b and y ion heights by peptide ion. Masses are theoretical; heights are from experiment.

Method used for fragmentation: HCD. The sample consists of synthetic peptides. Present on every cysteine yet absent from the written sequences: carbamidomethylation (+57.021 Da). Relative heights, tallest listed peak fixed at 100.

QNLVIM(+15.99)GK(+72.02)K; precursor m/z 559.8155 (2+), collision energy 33
147.113/21 "y1";
243.109/34 "b2";
332.689/6 "y5(2+)";
347.229/13 "y2";
356.193/21 "b3";
382.223/3 "y6(2+)";
404.250/46 "y3";
438.765/2 "y7(2+)";
455.261/5 "b4";
551.286/47 "y4";
664.370/100 "y5";
763.438/51 "y6";
772.402/4 "b7";
876.522/25 "y7";
990.565/9 "y8"

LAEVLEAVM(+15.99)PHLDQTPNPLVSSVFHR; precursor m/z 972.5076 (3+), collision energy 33
175.119/42 "y1";
185.128/85 "b2";
312.178/9 "y2";
314.171/100 "b3";
413.239/46 "b4";
459.246/17 "y3";
521.296/13 "y9(2+)";
526.324/5 "b5";
626.844/6 "y11(2+)";
645.347/12 "y5";
655.366/7 "b6";
726.403/6 "b7";
732.379/56 "y6";
831.447/54 "y7";
923.982/12 "y16(2+)";
944.531/10 "y8";
972.507/64 "b9";
972.508/64 "y17(2+)";
1041.584/60 "y9";
1046.026/7 "y18(2+)";
1095.560/11 "y19(2+)";
1131.078/14 "y20(2+)";
1155.627/12 "y10";
1195.600/24 "y21(2+)";
1252.142/20 "y22(2+)";
1252.680/91 "y11";
1302.672/7 "b24(2+)";
1353.727/19 "y12";
1481.786/17 "y13";
1596.813/21 "y14";
1709.897/11 "y15"

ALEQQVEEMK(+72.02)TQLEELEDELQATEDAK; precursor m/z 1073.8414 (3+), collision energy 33
147.113/62 "y1";
185.128/92 "b2";
218.150/79 "y2";
314.171/43 "b3";
333.177/51 "y3";
442.230/26 "b4";
462.219/46 "y4";
560.262/15 "y10(2+)";
563.267/91 "y5";
570.288/41 "b5";
634.304/100 "y6";
669.357/50 "b6";
744.356/16 "b12(2+)";
762.363/57 "y7";
798.399/37 "b7";
875.447/44 "y8";
927.442/32 "b8";
986.483/15 "b16(2+)";
1004.490/39 "y9";
1058.482/39 "b9";
1119.516/65 "y10";
1248.559/59 "y11";
1258.598/22 "b10";
1361.643/25 "y12";
1490.686/22 "y13";
1619.728/20 "y14";
1732.812/11 "y15"

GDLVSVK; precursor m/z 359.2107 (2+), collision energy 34
147.113/100 "y1";
173.056/21 "b2";
246.181/30 "y2";
286.140/5 "b3";
333.213/78 "y3";
432.282/58 "y4";
545.366/21 "y5"